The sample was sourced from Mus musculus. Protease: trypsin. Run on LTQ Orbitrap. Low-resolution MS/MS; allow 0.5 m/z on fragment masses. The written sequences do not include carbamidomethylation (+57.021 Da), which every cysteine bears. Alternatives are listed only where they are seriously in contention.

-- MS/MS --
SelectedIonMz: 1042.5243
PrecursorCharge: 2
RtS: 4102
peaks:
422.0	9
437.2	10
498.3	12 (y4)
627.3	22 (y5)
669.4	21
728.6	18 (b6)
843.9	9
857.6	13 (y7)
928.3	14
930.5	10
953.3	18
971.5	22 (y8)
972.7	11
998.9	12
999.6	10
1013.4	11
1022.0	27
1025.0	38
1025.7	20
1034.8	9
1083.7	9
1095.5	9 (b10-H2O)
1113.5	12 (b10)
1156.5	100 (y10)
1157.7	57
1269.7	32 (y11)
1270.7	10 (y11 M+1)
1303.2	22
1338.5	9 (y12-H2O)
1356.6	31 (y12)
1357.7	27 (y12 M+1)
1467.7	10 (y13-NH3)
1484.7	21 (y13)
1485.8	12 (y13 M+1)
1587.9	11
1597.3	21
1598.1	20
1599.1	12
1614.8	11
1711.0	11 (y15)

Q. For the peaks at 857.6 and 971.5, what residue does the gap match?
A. They sit 113.9 apart, and that matches asparagine (N) (residue mass 114.0).

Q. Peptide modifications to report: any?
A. Yes. Modification list: a heavy SILAC label on R18.

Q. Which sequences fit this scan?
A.
1. YPLLLQSIGQNTEESTER(+6) [90%]

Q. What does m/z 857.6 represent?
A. m/z 857.6: y7, the last 7 residues (TEESTER), charge 1+.

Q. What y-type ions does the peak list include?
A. y4, y5, y7, y8, y10, y11, y12, y13 and y15.